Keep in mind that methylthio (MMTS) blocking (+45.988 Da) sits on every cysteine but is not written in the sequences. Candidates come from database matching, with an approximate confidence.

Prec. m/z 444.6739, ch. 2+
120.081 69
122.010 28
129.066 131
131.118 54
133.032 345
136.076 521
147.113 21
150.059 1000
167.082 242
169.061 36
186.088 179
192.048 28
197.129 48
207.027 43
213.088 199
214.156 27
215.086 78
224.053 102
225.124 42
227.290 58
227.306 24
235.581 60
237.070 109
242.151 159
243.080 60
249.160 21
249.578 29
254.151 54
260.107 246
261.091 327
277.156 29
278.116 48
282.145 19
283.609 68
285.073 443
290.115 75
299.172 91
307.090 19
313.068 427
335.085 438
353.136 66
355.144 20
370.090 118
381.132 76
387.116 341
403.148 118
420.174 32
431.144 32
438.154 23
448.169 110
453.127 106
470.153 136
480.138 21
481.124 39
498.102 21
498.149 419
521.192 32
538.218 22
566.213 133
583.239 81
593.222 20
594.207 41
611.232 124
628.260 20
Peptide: YCGQLQM
Confidence: 95%
PTMs: only the fixed ones | Formula: C36H57N9O11S3 | Explained intensity: 62% | Cleavages seen: 5 of 6 | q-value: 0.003 | Source protein: Keratin, type I cytoskeletal 9 (KRT9, P35527) | Neutral mass: 887.333 Da | Cleavage: one end was not made by the enzyme | Order taken from the database: Y1-C2
Matched peaks:
136.076,imm. Y
150.059,y1+
186.088,internal-GQ
207.027,internal-CG
214.156,internal-QL-CO
242.151,internal-QL
260.107,y2-H2O+
261.091,y2-NH3+
278.116,y2+
285.073,a2+
299.172,internal-GQL
313.068,b2+
335.085,internal-CGQ
370.090,b3+
448.169,internal-CGQL
470.153,a4+
480.138,b4-H2O+
481.124,b4-NH3+
498.149,b4+
583.239,a5+
593.222,b5-H2O+
594.207,b5-NH3+
611.232,b5+

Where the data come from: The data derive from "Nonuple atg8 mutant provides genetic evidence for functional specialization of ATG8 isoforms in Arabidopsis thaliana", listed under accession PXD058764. The sample was obtained from Arabidopsis thaliana. Cleavage enzyme: trypsin. Fragment spectra were generated by HCD and measured on Orbitrap Exploris 480.